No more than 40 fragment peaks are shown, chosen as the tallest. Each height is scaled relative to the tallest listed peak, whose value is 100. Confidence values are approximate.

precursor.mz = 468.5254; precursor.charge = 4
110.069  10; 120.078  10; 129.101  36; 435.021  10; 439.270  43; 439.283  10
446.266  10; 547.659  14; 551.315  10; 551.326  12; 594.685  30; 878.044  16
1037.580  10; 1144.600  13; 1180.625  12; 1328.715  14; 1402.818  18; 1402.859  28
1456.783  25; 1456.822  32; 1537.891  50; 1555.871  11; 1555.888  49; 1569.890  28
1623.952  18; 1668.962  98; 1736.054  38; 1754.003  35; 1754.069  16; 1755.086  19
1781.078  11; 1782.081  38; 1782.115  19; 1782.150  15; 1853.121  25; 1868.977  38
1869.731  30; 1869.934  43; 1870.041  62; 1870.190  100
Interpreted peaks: b9 (1144.600), b11 (1328.715), b12 (1456.822), b13 (1555.888), b14 (1668.962), b15 (1782.081), b15^3+ (594.685), b13-18 (1537.891), a15 (1754.069), Imm-F (120.078), a15 isotope (1755.086)
Putative IDs:
* QARNFERNKAIKVIIA (prob. 85%)
* something else (prob. 15%)
Chemical formula: C83H143N27O22 | Calculated monoisotopic mass: 1870.0901 Da | Share of listed intensity explained: 33% | Bonds covered: 6 of 15 | Protein match: C-C chemokine receptor type 7 (CCR7, P32248) | Species: Homo sapiens | Observed mass: 1870.072 Da

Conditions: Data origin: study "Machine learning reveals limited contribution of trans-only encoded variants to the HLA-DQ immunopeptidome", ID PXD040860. This one is from Homo sapiens. Recorded for this sample: run type: fraction series; strain: IHW09060; material: HLA-homozygous B lymphoblastoid cells; medium: RPMI with 15% fetal bovine serum and sodium pyruvate; extract: HLA-DQ-bound peptides (SPVL3 antibody affinity eluate); fraction: RP-HPLC fraction 19. The analysis was done without digesting the sample with a protease. MS used: TripleTOF 5600.